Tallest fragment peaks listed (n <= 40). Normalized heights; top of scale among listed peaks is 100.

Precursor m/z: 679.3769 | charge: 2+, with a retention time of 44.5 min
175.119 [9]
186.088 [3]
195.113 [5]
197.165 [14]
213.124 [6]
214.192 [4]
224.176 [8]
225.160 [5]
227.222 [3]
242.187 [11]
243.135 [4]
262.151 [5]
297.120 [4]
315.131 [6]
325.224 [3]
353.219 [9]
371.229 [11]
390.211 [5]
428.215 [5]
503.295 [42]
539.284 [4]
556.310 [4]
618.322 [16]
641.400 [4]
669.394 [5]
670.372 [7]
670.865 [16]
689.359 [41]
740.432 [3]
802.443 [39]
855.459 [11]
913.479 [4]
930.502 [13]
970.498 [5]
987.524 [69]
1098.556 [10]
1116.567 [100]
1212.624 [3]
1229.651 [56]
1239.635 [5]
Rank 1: KLEGQLADLQSR, 0.99
Mods: none; Mass error: +2.3 ppm; Backbone bonds with an ion: 11 of 11; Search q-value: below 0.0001; Observed mass: 1356.739 Da; Residues the ladder does not order: none
Peak identities:
* 175.119 = y1
* 186.088 = internal-GQ
* 214.192 = a2
* 224.176 = b2-H2O
* 225.160 = b2-NH3
* 242.187 = b2
* 243.135 = internal-LE
* 262.151 = y2
* 297.120 = internal-EGQ-H2O
* 315.131 = internal-EGQ
* 353.219 = b3-H2O
* 371.229 = b3
* 390.211 = y3
* 428.215 = internal-LEGQ
* 503.295 = y4
* 539.284 = b5-NH3
* 556.310 = b5
* 618.322 = y5
* 641.400 = a6
* 669.394 = b6
* 670.372 = precursor-H2O 2+
* 670.865 = precursor-NH3 2+
* 689.359 = y6
* 740.432 = b7
* 802.443 = y7
* 855.459 = b8
* 913.479 = y8-NH3
* 930.502 = y8
* 970.498 = y9-NH3
* 987.524 = y9
* 1098.556 = y10-H2O
* 1116.567 = y10
* 1212.624 = y11-NH3
* 1229.651 = y11

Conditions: The sample was prepared from Danio rerio. The protein sample was treated with trypsin for digestion. Which fragmentation method? HCD.